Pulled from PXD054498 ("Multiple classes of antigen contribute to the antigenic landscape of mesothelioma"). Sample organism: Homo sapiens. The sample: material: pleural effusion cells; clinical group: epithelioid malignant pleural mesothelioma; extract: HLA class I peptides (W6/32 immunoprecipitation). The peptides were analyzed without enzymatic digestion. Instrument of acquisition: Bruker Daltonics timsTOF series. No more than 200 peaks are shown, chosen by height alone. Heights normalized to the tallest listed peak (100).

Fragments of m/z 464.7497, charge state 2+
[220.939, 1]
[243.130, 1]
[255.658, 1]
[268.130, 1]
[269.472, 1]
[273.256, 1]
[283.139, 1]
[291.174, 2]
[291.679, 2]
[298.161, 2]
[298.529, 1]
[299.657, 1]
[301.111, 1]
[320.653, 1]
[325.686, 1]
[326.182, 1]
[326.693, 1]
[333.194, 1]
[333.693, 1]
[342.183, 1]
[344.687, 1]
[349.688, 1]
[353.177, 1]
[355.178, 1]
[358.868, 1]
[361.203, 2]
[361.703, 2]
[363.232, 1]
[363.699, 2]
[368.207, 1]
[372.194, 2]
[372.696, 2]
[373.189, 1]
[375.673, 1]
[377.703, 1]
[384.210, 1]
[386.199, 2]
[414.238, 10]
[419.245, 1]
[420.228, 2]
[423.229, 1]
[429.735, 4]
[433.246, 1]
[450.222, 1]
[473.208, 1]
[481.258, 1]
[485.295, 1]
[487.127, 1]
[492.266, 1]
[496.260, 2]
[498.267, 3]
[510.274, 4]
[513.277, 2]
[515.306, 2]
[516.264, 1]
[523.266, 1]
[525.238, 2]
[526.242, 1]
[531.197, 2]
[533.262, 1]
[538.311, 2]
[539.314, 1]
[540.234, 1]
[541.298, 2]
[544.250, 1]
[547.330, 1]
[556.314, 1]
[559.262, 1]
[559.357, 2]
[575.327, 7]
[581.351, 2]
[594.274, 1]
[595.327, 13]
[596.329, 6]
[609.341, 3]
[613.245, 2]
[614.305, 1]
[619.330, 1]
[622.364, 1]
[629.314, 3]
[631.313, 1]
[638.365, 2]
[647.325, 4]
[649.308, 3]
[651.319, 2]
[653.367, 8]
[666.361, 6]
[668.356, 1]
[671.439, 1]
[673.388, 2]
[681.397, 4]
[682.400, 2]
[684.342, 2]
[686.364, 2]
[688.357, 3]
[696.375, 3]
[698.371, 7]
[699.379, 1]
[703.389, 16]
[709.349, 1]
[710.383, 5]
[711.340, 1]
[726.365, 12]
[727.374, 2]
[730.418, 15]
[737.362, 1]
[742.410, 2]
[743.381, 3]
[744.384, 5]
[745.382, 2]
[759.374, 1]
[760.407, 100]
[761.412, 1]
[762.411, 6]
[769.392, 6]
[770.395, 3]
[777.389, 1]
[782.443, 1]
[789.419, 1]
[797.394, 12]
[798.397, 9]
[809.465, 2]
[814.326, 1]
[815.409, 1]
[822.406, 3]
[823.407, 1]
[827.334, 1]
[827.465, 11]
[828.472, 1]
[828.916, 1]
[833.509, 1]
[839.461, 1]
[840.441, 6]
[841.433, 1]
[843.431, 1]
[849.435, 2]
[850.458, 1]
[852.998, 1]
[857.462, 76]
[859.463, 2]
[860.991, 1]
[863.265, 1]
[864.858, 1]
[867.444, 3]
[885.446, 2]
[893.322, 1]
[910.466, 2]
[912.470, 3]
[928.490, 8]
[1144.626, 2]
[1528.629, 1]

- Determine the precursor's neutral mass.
  Result 927.485 Da; calc: (m/z − 1.00728) × 2.

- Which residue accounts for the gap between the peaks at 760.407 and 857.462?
  The peaks are 97.055 apart, matching proline (P) with residue mass 97.053.

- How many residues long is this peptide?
  The peptide has 9 residues.

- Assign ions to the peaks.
  575.327 → y5
703.389 → y6 +Q
760.407 → y7 +G
857.462 → y8 +P
510.274 → b5
609.341 → b6 +V
666.361 → b7 +G
797.394 → b8 +M
686.364 → y6-NH3
743.381 → y7-NH3
372.194 → y7-NH3(2+)
840.441 → y8-NH3
492.266 → b5-H2O
581.351 → a6
638.365 → a7
928.490 → parent
283.139 → internal PGQ
342.183 → internal GQR
538.311 → internal PGQRV
595.327 → internal PGQRVG
539.314 → internal PGQRV iso1
596.329 → internal PGQRVG iso1
761.412 → y7 iso1
798.397 → b8 iso1
841.433 → y8-NH3 iso1

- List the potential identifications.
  {"APGQRVGML": "99%"}

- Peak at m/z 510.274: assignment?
  Assignment for m/z 510.274: b5, i.e. the first 5 residues (APGQR), charge 1+.

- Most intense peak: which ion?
  Peak m/z 760.407 -> y7: the last 7 residues (GQRVGML), charge 1+.